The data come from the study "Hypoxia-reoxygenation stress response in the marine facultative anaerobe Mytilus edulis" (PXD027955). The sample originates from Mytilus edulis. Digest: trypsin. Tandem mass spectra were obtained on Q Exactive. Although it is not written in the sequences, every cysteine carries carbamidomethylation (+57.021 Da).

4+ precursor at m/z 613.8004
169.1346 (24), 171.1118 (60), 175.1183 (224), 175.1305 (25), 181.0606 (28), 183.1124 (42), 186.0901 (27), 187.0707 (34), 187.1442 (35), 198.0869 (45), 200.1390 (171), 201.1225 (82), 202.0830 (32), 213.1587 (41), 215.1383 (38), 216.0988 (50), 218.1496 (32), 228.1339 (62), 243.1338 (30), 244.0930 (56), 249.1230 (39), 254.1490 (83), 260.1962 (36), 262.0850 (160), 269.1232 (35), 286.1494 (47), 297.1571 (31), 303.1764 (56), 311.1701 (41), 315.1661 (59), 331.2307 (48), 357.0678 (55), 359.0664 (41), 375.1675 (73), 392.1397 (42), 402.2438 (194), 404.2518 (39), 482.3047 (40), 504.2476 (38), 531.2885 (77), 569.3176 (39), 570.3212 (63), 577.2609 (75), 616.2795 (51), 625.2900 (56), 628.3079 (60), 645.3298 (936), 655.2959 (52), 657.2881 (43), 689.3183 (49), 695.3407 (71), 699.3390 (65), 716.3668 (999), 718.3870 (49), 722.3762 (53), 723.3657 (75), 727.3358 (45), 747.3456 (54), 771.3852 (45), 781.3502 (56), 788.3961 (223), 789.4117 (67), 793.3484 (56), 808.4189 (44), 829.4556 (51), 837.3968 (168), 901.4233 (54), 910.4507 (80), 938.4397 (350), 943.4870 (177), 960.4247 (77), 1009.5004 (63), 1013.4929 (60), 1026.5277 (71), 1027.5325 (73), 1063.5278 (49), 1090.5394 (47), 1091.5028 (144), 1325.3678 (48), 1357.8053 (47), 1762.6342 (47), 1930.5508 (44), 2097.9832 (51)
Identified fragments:
| m/z | ion |
|---|---|
| 175.12 | y1 |
| 303.18 | y2 |
| 402.24 | y3 |
| 531.29 | y4 |
| 645.33 | y5 |
| 716.37 | y6 |
| 829.46 | y7 |
| 943.49 | y8 |
| 1090.54 | y9 |
| 901.42 | b9 |
| 625.29 | b12²⁺ |
| 286.15 | y2-NH3 |
| 628.31 | y5-NH3 |
| 699.34 | y6-NH3 |
| 1026.53 | y9-CH4SO |
| 254.15 | b3-H2O |
| 311.17 | b4-H2O |
| 616.28 | b12-H2O²⁺ |
| 171.11 | internal LG |
| 183.11 | internal SI-H2O |
| 187.07 | internal GE |
| 187.14 | internal TL-CO |
| 200.14 | internal NL-CO |
| 201.12 | internal SI |
| 202.08 | internal NS |
| 215.14 | internal TL |
| 216.10 | internal NE-CO |
| 228.13 | internal NL |
| 244.09 | internal NE |
| 262.09 | internal M(ox)N |
| 315.17 | internal ADK |
| 375.17 | internal IM(ox)N |
| 1027.53 | y9-CH4SO M+1 |
Proposed sequence: GTLGEADKEFNSIM(ox)NLANEVQR, 98%
Modified residues: oxidation on M14; Chemical formula: C102H166N30O38S; Backbone bonds with an ion: 11 of 21; From protein: F-actin cross-linking protein (MEDL_7186, A0A8S3Q5J1); Protein's organism: Mytilus edulis; Neutral mass: 2451.172 Da